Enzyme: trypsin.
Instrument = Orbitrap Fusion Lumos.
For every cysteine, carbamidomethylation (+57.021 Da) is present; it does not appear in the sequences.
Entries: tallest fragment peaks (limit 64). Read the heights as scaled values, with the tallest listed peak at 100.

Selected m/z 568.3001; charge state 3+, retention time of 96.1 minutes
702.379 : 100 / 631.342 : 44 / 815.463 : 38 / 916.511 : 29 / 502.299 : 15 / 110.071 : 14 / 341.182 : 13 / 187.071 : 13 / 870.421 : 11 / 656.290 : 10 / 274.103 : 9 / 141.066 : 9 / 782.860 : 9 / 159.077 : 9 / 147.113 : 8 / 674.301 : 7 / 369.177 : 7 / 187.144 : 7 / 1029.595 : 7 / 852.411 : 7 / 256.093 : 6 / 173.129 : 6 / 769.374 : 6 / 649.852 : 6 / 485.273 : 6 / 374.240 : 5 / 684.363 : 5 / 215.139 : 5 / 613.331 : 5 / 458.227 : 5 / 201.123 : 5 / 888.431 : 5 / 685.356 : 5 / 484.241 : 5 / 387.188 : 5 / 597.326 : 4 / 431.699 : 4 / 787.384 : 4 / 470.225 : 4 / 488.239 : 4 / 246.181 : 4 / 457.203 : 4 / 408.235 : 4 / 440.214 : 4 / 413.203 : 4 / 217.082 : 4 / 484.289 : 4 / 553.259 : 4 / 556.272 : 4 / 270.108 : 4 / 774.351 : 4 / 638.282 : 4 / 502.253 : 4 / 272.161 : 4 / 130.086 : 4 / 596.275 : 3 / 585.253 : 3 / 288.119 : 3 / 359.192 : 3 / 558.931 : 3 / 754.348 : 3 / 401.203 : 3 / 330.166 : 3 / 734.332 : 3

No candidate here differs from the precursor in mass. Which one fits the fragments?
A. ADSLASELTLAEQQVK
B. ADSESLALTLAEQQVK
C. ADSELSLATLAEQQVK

ADSLASELTLAEQQVK, candidate A.

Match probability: 0.99
Annotated peaks: y6 = 702.379, y5 = 631.342, y7 = 815.463, y8 = 916.511, y4 = 502.299, b2 = 187.071, b9-H2O = 870.421, b7-H2O = 656.290, b3 = 274.103, a2 = 159.077, y1 = 147.113, b7 = 674.301, b4-H2O = 369.177, int(LT-CO) = 187.144, y9 = 1029.595, b3-H2O = 256.093, int(SL-CO) = 173.129, b8-H2O = 769.374, y12-H2O(2+) = 649.852, y4-NH3 = 485.273, y3 = 374.240, y6-H2O = 684.363, int(LT) = 215.139, y5-H2O = 613.331, b5 = 458.227, int(SL) = 201.123, b9 = 888.431, y6-NH3 = 685.356, b4 = 387.188, b8 = 787.384, y2 = 246.181, int(AEQQ) = 457.203, y7(2+) = 408.235, b5-H2O = 440.214, int(SE) = 217.082, y4-H2O = 484.289, int(ASE-H2O) = 270.108, int(SLA) = 272.161, y1-NH3 = 130.086, int(ASE) = 288.119, a4 = 359.192, int(LASE) = 401.203, int(SEL) = 330.166